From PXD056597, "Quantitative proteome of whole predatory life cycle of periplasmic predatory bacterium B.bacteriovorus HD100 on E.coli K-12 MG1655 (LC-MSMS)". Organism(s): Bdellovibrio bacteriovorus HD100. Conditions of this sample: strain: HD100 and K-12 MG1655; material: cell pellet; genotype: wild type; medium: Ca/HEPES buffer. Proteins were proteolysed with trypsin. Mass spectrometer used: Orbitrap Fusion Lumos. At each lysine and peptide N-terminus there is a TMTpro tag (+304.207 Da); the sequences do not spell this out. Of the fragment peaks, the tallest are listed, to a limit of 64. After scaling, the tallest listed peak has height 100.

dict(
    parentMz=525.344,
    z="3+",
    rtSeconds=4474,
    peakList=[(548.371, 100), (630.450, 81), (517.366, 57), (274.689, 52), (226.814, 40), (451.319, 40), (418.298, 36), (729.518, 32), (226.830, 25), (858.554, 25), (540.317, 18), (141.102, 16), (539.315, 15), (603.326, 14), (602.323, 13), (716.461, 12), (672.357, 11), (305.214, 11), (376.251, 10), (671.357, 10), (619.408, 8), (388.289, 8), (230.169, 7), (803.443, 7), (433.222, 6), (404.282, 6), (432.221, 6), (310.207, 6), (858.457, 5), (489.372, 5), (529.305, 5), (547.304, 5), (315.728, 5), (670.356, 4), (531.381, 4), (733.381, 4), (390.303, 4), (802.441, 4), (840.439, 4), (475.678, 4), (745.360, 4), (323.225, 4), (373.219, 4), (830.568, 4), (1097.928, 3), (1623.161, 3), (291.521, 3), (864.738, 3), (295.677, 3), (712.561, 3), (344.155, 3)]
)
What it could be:
- LVLVEPAPK - very high, 99%
Calculated mass: 1573.0100 Da; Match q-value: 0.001; Source protein: FecR protein domain-containing protein (Bd3392, Q6MHZ2); Measured neutral mass: 1573.010 Da; Order not fixed by the main ion series: none
Fragment annotation: 451.319 y1, 548.371 y2, 274.689 y2++, 619.408 y3, 310.207 y3++, 716.461 y4, 418.298 b1, 517.366 b2, 630.450 b3, 729.518 b4, 858.554 b5, 390.303 a1, 489.372 a2, 830.568 a5, 305.214 intact tag
Further peaks fit a co-eluting peptide: AYMVSLGIAADR [z=3] - 432.221 y4, 539.315 b2, 602.323 y6, 670.356 b3, 802.441 y8